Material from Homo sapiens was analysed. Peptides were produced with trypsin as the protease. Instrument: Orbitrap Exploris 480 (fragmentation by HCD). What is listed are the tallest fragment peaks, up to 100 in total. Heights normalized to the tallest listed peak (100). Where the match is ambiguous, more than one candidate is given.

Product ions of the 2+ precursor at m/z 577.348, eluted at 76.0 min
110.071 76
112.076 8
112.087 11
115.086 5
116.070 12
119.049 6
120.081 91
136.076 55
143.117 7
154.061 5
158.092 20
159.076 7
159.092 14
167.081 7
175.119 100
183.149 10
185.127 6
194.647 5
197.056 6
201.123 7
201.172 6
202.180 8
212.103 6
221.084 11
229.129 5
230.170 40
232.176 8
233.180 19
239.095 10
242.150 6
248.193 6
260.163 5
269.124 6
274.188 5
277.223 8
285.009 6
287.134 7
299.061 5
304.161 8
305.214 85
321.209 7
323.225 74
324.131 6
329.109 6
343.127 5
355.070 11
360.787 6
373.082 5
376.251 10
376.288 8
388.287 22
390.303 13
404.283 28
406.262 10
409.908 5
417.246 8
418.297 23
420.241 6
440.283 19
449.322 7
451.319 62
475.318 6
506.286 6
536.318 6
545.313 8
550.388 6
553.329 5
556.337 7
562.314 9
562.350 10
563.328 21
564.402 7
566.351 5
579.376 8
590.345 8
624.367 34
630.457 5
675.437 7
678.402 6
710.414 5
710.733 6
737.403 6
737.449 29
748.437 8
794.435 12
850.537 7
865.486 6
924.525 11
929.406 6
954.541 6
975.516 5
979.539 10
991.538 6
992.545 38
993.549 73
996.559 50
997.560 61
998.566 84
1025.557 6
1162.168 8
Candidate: [TMTpro]-TFAILER [98%]
Calculated monoisotopic mass: 1152.6827 Da; Bond coverage: 6 of 6; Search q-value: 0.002; Protein match: Beta-1,3-glucosyltransferase (B3GLCT, Q6Y288); Residues: 327-333; Measured neutral mass: 1152.681 Da; Order not fixed by the main ion series: none
Annotation: 112.087 = imm. R-NH3, 120.081 = imm. F, 158.092 = y1-NH3, 175.119 = y1, 287.134 = y2-NH3, 304.161 = y2, 305.214 = tag ion, 406.262 = b1, 417.246 = y3, 553.329 = b2, 624.367 = b3, 737.449 = b4, 748.437 = y6, 850.537 = b5